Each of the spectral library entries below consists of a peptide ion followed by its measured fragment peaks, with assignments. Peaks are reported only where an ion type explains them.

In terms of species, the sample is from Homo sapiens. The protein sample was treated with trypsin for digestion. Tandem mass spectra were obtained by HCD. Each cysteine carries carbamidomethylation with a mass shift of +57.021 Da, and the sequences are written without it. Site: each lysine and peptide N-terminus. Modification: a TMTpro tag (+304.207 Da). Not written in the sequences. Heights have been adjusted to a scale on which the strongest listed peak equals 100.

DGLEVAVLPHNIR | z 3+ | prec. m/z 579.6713
x 719.390, intensity 100, ion b4
x 636.357, intensity 85, ion y5
x 889.496, intensity 35, ion b6
x 590.347, intensity 29, ion b3
x 562.353, intensity 26, ion a3
x 110.071, intensity 25, ion H immonium
x 749.440, intensity 24, ion y6
x 818.458, intensity 23, ion b5
x 919.546, intensity 17, ion y8
x 848.509, intensity 17, ion y7
x 318.682, intensity 16, ion y5(2+)
x 477.264, intensity 15, ion b2
x 235.119, intensity 11, ion int PH
x 539.304, intensity 11, ion y4
x 175.119, intensity 11, ion y1
x 619.330, intensity 10, ion y5-NH3
x 270.156, intensity 10, ion y4(2+)
x 305.216, intensity 9, ion intact tag
x 402.246, intensity 8, ion y3
x 420.243, intensity 6, ion b1
x 988.566, intensity 5, ion b7
x 349.162, intensity 5, ion int PHN
x 1018.612, intensity 5, ion y9
x 171.113, intensity 5, ion int GL
x 716.391, intensity 4, ion b11-H2O(2+)
x 462.246, intensity 4, ion int LPHN
Assignment confidence: confident

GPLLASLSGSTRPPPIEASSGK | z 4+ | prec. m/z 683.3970
x 572.373, intensity 100, ion b3
x 508.342, intensity 49, ion y2
x 685.457, intensity 46, ion b4
x 825.515, intensity 34, ion b6-H2O
x 722.924, intensity 32, ion b12(2+)
x 595.377, intensity 30, ion y3
x 887.982, intensity 23, ion y15(2+)
x 844.460, intensity 18, ion y14(2+)
x 843.525, intensity 18, ion b6
x 756.494, intensity 17, ion b5
x 451.321, intensity 15, ion y1
x 362.236, intensity 14, ion b1
x 989.565, intensity 13, ion b17(2+)
x 534.291, intensity 8, ion int PPPIE
x 753.443, intensity 8, ion y5
x 925.043, intensity 8, ion b16(2+)
x 173.128, intensity 7, ion int SL-CO
x 878.979, intensity 7, ion y15-H2O(2+)
x 544.378, intensity 7, ion a3
x 988.041, intensity 5, ion y17(2+)
x 643.869, intensity 5, ion y10(2+)
x 201.123, intensity 5, ion int SL
x 944.528, intensity 5, ion y16(2+)
x 305.215, intensity 5, ion intact tag
Assignment confidence: confident

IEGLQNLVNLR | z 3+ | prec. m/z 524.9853
x 604.362, intensity 100, ion b3
x 501.313, intensity 47, ion y4
x 728.438, intensity 39, ion y6
x 418.299, intensity 31, ion b1
x 717.446, intensity 26, ion b4
x 547.341, intensity 21, ion b2
x 402.245, intensity 21, ion y3
x 614.396, intensity 18, ion y5
x 175.119, intensity 18, ion y1
x 839.470, intensity 15, ion y7-NH3
x 689.451, intensity 13, ion a4
x 390.304, intensity 11, ion a1
x 200.139, intensity 11, ion int NL-CO
x 856.498, intensity 10, ion y7
x 305.215, intensity 8, ion intact tag
x 845.504, intensity 8, ion b5
x 385.218, intensity 8, ion y3-NH3
x 228.134, intensity 7, ion int NL
x 711.415, intensity 7, ion y6-NH3
x 288.203, intensity 5, ion y2
x 586.351, intensity 5, ion b3-H2O
x 271.176, intensity 5, ion y2-NH3
x 243.108, intensity 5, ion int QN
x 327.202, intensity 5, ion int NLV
Assignment confidence: confident

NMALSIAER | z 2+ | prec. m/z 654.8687
x 175.119, intensity 100, ion y1
x 821.456, intensity 33, ion b5
x 621.339, intensity 25, ion b3
x 803.441, intensity 24, ion b5-H2O
x 734.418, intensity 17, ion b4
x 646.357, intensity 16, ion prec-NH3(2+)
x 305.215, intensity 13, ion intact tag
x 890.474, intensity 12, ion y8
x 575.314, intensity 12, ion y5
x 419.259, intensity 11, ion b1
x 550.299, intensity 10, ion b2
x 934.533, intensity 10, ion b6
x 112.087, intensity 9, ion R-NH3 immonium
x 522.306, intensity 8, ion a2
x 759.432, intensity 8, ion y7
Assignment confidence: confident